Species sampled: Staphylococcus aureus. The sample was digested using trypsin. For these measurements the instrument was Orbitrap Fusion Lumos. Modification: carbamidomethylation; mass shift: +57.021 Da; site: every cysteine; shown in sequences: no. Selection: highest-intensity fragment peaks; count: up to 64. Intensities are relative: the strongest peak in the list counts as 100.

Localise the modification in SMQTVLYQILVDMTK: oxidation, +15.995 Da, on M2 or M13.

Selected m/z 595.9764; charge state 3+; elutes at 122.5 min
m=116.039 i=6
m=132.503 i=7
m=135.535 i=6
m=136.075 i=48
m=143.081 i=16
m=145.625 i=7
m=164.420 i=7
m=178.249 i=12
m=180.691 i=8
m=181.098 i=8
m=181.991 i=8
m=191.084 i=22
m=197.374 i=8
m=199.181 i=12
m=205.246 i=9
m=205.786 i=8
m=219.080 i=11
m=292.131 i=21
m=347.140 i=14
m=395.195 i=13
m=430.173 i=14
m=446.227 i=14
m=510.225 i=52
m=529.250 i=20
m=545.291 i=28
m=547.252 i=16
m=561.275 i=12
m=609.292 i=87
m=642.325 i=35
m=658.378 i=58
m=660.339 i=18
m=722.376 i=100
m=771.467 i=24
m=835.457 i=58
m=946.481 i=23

The modification resides on M13; written in full, SMQTVLYQILVDM(ox)TK. Placement on M13 fits y5+ at 609.292, y6+ at 722.376 and y7+ at 835.457; placement on M2 does not.

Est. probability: 99%
Peak assignments: y3+ = 395.195, y4+ = 510.225, y5+ = 609.292, y6+ = 722.376, y7+ = 835.457, b2+ = 219.080, b3+ = 347.140, b5+ = 547.252, b6+ = 660.339, y4-CH4SO+ = 446.227, y5-CH4SO+ = 545.291, y6-CH4SO+ = 658.378, y8-NH3+ = 946.481, b4-H2O+ = 430.173, b5-H2O+ = 529.250, b6-H2O+ = 642.325, a2+ = 191.084, internal YQ = 292.131, imm(Y) = 136.075